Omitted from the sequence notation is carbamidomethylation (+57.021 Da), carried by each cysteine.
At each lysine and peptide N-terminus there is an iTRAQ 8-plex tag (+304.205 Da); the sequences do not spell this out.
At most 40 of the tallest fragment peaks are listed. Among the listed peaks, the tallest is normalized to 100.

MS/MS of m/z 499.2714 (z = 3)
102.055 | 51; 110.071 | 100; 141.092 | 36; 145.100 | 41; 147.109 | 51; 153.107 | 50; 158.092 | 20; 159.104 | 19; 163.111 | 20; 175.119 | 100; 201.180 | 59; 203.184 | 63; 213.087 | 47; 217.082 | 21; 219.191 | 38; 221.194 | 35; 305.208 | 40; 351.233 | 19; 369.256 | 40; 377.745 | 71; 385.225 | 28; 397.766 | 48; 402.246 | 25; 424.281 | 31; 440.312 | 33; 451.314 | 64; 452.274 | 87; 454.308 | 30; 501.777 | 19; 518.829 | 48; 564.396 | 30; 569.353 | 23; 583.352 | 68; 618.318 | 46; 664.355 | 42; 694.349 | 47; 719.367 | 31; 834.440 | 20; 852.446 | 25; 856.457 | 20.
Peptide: FPDLTSELNR
Match confidence: very strong, 99%
Elemental formula: C59[13C]7H106N17[15N]O21
Monoisotopic mass: 1494.7985 Da
Precursor error: -4.1 ppm
Share of listed intensity explained: 26%
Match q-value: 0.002
Source protein: DNA mismatch repair protein (MSH6, A0A452EJX1)
Species: Capra hircus
Measured neutral mass: 1494.792 Da
Peak assignments: {"102.055": "imm(E)", "158.092": "y1-NH3", "175.119": "y1", "402.246": "y3", "424.281": "a1", "452.274": "b1", "618.318": "y5", "664.355": "b3", "719.367": "y6"}

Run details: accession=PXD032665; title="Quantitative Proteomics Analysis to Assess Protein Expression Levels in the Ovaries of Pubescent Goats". Species: Capra hircus. Conditions of this sample: strain: Anhui white goat; material: ovary; itraq mix: prepubertal and pubertal ovaries. The peptides come from proteins digested with trypsin. The instrument was Q Exactive HF.